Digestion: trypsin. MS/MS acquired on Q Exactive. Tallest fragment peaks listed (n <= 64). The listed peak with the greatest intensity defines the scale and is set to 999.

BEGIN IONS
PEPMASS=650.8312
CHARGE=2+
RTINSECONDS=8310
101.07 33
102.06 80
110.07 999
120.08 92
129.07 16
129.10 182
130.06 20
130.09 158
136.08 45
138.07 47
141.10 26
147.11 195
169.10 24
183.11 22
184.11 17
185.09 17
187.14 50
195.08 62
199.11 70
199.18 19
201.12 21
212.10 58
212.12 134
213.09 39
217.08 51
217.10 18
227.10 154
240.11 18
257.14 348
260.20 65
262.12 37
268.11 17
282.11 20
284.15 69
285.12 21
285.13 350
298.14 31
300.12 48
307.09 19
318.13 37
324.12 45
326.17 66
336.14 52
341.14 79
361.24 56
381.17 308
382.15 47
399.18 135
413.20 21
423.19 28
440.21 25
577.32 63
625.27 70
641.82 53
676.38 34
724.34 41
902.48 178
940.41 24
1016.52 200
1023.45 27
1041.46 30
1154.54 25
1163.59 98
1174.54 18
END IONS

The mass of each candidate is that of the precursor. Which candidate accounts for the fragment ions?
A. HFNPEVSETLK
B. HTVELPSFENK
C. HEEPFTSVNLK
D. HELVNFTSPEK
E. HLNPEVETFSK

A = HFNPEVSETLK.

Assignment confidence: near certain, 99%
Peak annotations: 147.11 = y1, 260.20 = y2, 361.24 = y3, 577.32 = y5, 676.38 = y6, 902.48 = y8, 1016.52 = y9, 1163.59 = y10, 285.13 = b2, 399.18 = b3, 625.27 = b5, 724.34 = b6, 940.41 = b8, 1041.46 = b9, 1154.54 = b10, 129.10 = y1-18, 130.09 = y1-17, 381.17 = b3-18, 382.15 = b3-17, 1023.45 = b9-18, 257.14 = a2, 641.82 = precursor-18^2, 184.11 = int NP-28, 199.11 = int PE-28, 212.10 = int NP, 217.08 = int SE, 227.10 = int PE, 262.12 = int FN, 300.12 = int SET-18, 318.13 = int SET, 326.17 = int PEV, 341.14 = int NPE, 413.20 = int PEVS, 440.21 = int NPEV, 102.06 = E immonium, 110.07 = H immonium, 120.08 = F immonium